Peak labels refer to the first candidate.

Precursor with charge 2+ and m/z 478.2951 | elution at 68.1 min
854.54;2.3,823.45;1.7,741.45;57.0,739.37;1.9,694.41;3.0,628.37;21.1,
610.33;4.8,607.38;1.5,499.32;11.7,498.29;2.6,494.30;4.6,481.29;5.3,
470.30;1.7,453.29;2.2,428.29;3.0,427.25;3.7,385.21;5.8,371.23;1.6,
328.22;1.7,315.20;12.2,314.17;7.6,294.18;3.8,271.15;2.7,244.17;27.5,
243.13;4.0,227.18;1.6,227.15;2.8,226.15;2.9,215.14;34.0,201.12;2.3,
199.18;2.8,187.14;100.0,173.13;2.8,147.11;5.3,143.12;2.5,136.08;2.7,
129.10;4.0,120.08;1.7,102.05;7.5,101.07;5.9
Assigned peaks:
imm E	102.05
y1-H2O	129.10
y1	147.11
a2	187.14
internal-LL-CO	199.18
b2	215.14
y2-H2O	226.15
internal-LL	227.18
internal-LE	243.13
y2	244.17
internal-LEA	314.17
y3	315.20
b3	328.22
y7^2	371.23
internal-EAIA	385.21
internal-LLEA	427.25
y4	428.29
y5	499.32
y6	628.37
b7-H2O	694.41
y7	741.45
y8	854.54
Top candidate: TLLEAIAPK
Reliability: near certain, 99%
Mods: none
Precursor error: +0.7 ppm
Intensity explained: 86%
Backbone bonds with an ion: 8 of 8
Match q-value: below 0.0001
Order not shown by the fragments: none
Likely interfering peptide: NRPIEESLSLFK (3+, m/z 478.27): b2 271.15, y2 294.18, b4 481.29, y4 494.30, y5 607.38, b5 610.33, b6 739.37, y7 823.45

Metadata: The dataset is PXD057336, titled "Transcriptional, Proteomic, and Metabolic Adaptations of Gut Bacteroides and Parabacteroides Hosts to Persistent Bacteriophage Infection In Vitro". The protease here was trypsin. Acquisition details: instrument Orbitrap Exploris 480, fragmentation HCD.